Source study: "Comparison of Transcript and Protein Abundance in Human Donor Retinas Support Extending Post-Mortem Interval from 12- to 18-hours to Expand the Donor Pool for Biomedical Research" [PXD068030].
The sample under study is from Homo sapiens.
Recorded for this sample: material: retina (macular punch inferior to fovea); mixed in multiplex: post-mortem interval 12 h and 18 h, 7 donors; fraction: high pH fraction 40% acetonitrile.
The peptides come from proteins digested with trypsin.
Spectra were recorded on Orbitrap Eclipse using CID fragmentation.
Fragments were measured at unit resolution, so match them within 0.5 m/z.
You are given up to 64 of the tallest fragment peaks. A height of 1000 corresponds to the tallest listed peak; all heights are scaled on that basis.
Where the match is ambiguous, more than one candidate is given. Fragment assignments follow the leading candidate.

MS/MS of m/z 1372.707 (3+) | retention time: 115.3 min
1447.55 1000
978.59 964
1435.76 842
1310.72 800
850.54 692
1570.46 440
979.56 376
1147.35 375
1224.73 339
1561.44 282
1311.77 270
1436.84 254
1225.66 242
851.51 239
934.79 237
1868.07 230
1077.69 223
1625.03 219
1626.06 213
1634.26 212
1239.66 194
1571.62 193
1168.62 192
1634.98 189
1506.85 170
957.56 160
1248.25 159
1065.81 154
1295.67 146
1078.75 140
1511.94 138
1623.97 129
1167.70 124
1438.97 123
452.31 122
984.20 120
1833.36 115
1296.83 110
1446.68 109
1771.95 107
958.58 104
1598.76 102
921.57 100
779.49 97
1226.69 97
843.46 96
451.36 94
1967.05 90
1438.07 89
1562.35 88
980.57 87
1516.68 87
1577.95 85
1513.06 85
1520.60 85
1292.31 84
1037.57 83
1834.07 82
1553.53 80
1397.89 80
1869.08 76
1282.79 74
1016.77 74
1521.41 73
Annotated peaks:
mz,ion
451.36,y1 +K(tmtpro)
850.54,y6
921.57,y7 +A
978.59,y8 +G
1077.69,y9 +V
1224.73,y10 +F
1016.77,y17²⁺
452.31,b1 +(tmtpro)-F
843.46,b4 +PFF
957.56,b5 +N
1167.70,b7 +PI
1295.67,b8 +Q
1623.97,b11 +TQV
1282.79,b19²⁺
1446.68,b22²⁺ +DNV
1520.60,b23²⁺ +F
1598.76,b25²⁺ +VG
1634.26,b26²⁺ +A
1037.57,b6-NH3
1506.85,b10-H2O
1868.07,b13-NH3
1625.03,b26-H2O²⁺
1833.36,b31²⁺ or y31²⁺
851.51,y6+i
958.58,b5+i
979.56,y8+i
1078.75,y9+i
1225.66,y10+i
ID: (tmtpro)-FPFFNPIQTQVFNTVYNSDDNVFVGAPTGSGK(tmtpro)
Confidence: firm
Also possible: none in contention
PTMs: a TMTpro tag on the N-terminus and a TMTpro tag on K32
Chemical formula: C178[13C]14H281N41[15N]4O55
Calculated mass: 4115.0926 Da
Matched intensity: 43%
Bonds covered: 14 of 31
Protein's organism: Homo sapiens
Observed mass: 4115.099 Da
Stretches of unproven order: P2-F4, P6-I7, T9-V11, F12-V15, Y16-D19, D20-V22, P27-G31